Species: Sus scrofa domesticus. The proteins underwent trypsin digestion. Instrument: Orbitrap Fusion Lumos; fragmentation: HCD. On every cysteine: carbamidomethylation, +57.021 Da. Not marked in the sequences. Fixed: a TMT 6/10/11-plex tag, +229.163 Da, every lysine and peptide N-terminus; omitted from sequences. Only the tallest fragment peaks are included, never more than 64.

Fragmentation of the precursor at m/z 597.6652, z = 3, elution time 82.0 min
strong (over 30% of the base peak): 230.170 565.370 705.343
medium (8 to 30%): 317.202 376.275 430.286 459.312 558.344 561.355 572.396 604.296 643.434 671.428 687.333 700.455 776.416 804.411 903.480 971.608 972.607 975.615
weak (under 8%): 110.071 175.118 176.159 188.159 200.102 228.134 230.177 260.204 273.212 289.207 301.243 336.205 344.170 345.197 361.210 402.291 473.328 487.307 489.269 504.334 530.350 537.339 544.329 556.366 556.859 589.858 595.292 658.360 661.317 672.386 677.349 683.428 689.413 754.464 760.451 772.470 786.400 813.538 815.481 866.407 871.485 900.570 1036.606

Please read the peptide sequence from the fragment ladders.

A precursor at m/z 597.6652 with charge 3+ means a neutral mass of 1789.974 Da.

y series from the C-terminal end, starting value H2O + H+ (19.018):
y1 376.275: +357.257 = K(+229.16)
y2 504.334: +128.059 = Q
y3 561.355: +57.021 = G
y4 689.413: +128.058 = Q
y5 760.451: +71.038 = A
From the last y ion to the whole peptide (MH+): 1030.53 = a gap, not read here

b series, read from the N-terminus, starting from a proton (1.007):
b1 361.210: +360.203 = M with the terminal +229.16
b2 489.269: +128.059 = Q
b3 604.296: +115.027 = D
b4 705.343: +101.047 = T
b5 804.411: +99.068 = V
b6 903.480: +99.069 = V

Joining the ladders at b 903.480 and y 760.451: 128.06 = Q

matched_peptide = MQDTVVQAQGQK; calculated_mass = 1789.976 Da.

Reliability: 0.99
Assigned peaks:
376.28 y1
504.33 y2
561.36 y3
689.41 y4
760.45 y5
361.21 b1
489.27 b2
604.30 b3
705.34 b4
804.41 b5
903.48 b6
487.31 y2-17
544.33 y3-17
672.39 y4-17
871.49 y6-17
687.33 b4-18
786.40 b5-18
677.35 a4
776.42 a5
230.17 intact tag